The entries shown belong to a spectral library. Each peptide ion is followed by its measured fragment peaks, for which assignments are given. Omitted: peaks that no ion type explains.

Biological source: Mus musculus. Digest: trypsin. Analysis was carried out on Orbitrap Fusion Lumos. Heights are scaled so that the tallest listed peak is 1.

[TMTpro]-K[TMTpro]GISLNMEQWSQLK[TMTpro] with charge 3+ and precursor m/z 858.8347
m_z=159.091, RelativeIntensity=0.27, assignment=W immonium; m_z=216.097, RelativeIntensity=0.06, assignment=int SQ; m_z=305.214, RelativeIntensity=0.52, assignment=tag ion; m_z=397.773, RelativeIntensity=0.09, assignment=b2++; m_z=451.319, RelativeIntensity=1.00, assignment=y1;
m_z=454.314, RelativeIntensity=0.19, assignment=b3++; m_z=497.831, RelativeIntensity=0.15, assignment=b4++; m_z=554.372, RelativeIntensity=0.11, assignment=b5++; m_z=564.403, RelativeIntensity=0.35, assignment=y2; m_z=674.452, RelativeIntensity=0.07, assignment=y3-H2O;
m_z=675.434, RelativeIntensity=0.13, assignment=y3-NH3; m_z=676.914, RelativeIntensity=0.14, assignment=b7++; m_z=692.462, RelativeIntensity=0.11, assignment=y3; m_z=737.514, RelativeIntensity=0.08, assignment=b1; m_z=779.494, RelativeIntensity=0.50, assignment=y4;
m_z=794.535, RelativeIntensity=0.07, assignment=b2; m_z=942.021, RelativeIntensity=0.06, assignment=b11++; m_z=965.573, RelativeIntensity=0.11, assignment=y5; m_z=994.654, RelativeIntensity=0.08, assignment=b4; m_z=1093.632, RelativeIntensity=0.09, assignment=y6;
m_z=1107.743, RelativeIntensity=0.07, assignment=b5; m_z=1221.780, RelativeIntensity=0.75, assignment=b6; m_z=1481.863, RelativeIntensity=0.47, assignment=b8; m_z=1609.919, RelativeIntensity=0.31, assignment=b9
ID confidence: secure, 99%

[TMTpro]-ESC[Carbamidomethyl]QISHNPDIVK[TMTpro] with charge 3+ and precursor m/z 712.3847
m_z=110.071, RelativeIntensity=0.83, assignment=H immonium; m_z=197.103, RelativeIntensity=0.10, assignment=int SH-CO; m_z=207.087, RelativeIntensity=0.10, assignment=int SH-H2O; m_z=212.103, RelativeIntensity=0.07, assignment=int NP; m_z=213.086, RelativeIntensity=0.16, assignment=int PD;
m_z=225.098, RelativeIntensity=0.17, assignment=int SH; m_z=252.108, RelativeIntensity=0.19, assignment=int HN; m_z=305.214, RelativeIntensity=0.21, assignment=tag ion; m_z=326.170, RelativeIntensity=0.12, assignment=int PDI; m_z=339.140, RelativeIntensity=0.11, assignment=int SHN;
m_z=406.261, RelativeIntensity=0.13, assignment=a1; m_z=434.256, RelativeIntensity=0.27, assignment=b1; m_z=451.319, RelativeIntensity=0.97, assignment=y1; m_z=521.288, RelativeIntensity=0.23, assignment=b2; m_z=550.387, RelativeIntensity=0.41, assignment=y2;
m_z=564.774, RelativeIntensity=0.10, assignment=b7-H2O++; m_z=573.779, RelativeIntensity=0.08, assignment=b7++; m_z=653.324, RelativeIntensity=0.12, assignment=a3; m_z=663.471, RelativeIntensity=0.29, assignment=y3; m_z=681.318, RelativeIntensity=0.40, assignment=b3;
m_z=736.840, RelativeIntensity=0.06, assignment=b10++; m_z=778.498, RelativeIntensity=0.16, assignment=y4; m_z=781.380, RelativeIntensity=0.25, assignment=a4; m_z=809.376, RelativeIntensity=1.00, assignment=b4; m_z=875.550, RelativeIntensity=0.66, assignment=y5;
m_z=894.465, RelativeIntensity=0.20, assignment=a5; m_z=922.460, RelativeIntensity=0.51, assignment=b5; m_z=981.499, RelativeIntensity=0.08, assignment=a6; m_z=989.592, RelativeIntensity=0.12, assignment=y6; m_z=991.480, RelativeIntensity=0.31, assignment=b6-H2O;
m_z=1009.491, RelativeIntensity=0.67, assignment=b6; m_z=1232.598, RelativeIntensity=0.09, assignment=a8; m_z=1260.593, RelativeIntensity=0.24, assignment=b8
ID confidence: secure, 99%

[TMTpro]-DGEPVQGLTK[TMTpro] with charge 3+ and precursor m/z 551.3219
m_z=158.092, RelativeIntensity=0.05, assignment=int QG-CO; m_z=169.133, RelativeIntensity=0.07, assignment=int PV-CO; m_z=186.087, RelativeIntensity=0.05, assignment=int QG; m_z=197.128, RelativeIntensity=0.04, assignment=int PV; m_z=215.139, RelativeIntensity=0.02, assignment=int LT;
m_z=299.171, RelativeIntensity=0.02, assignment=int QGL; m_z=305.214, RelativeIntensity=0.21, assignment=tag ion; m_z=325.186, RelativeIntensity=0.03, assignment=int PVQ; m_z=416.764, RelativeIntensity=0.02, assignment=y5-H2O++; m_z=420.241, RelativeIntensity=0.12, assignment=b1;
m_z=451.319, RelativeIntensity=0.47, assignment=y1; m_z=477.262, RelativeIntensity=0.12, assignment=b2; m_z=578.310, RelativeIntensity=0.14, assignment=a3; m_z=588.294, RelativeIntensity=0.05, assignment=b3-H2O; m_z=606.305, RelativeIntensity=1.00, assignment=b3;
m_z=665.451, RelativeIntensity=0.03, assignment=y3; m_z=703.357, RelativeIntensity=0.09, assignment=b4; m_z=704.462, RelativeIntensity=0.02, assignment=y4-H2O; m_z=722.472, RelativeIntensity=0.09, assignment=y4; m_z=774.430, RelativeIntensity=0.09, assignment=a5;
m_z=802.425, RelativeIntensity=0.15, assignment=b5; m_z=833.503, RelativeIntensity=0.02, assignment=y5-NH3; m_z=850.529, RelativeIntensity=0.02, assignment=y5
ID confidence: secure, 99%

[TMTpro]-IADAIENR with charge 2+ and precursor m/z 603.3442
m_z=158.092, RelativeIntensity=0.19, assignment=y1-NH3; m_z=175.119, RelativeIntensity=0.70, assignment=y1; m_z=272.135, RelativeIntensity=0.35, assignment=y2-NH3; m_z=289.162, RelativeIntensity=0.89, assignment=y2; m_z=305.214, RelativeIntensity=1.00, assignment=tag ion;
m_z=390.303, RelativeIntensity=0.20, assignment=a1; m_z=418.299, RelativeIntensity=0.46, assignment=b1; m_z=489.336, RelativeIntensity=0.15, assignment=b2; m_z=585.299, RelativeIntensity=0.12, assignment=y5-NH3; m_z=675.400, RelativeIntensity=0.56, assignment=b4;
m_z=717.351, RelativeIntensity=0.13, assignment=y6; m_z=788.390, RelativeIntensity=0.21, assignment=y7; m_z=788.484, RelativeIntensity=0.17, assignment=b5; m_z=1205.684, RelativeIntensity=0.42, assignment=precursor
ID confidence: secure, 98%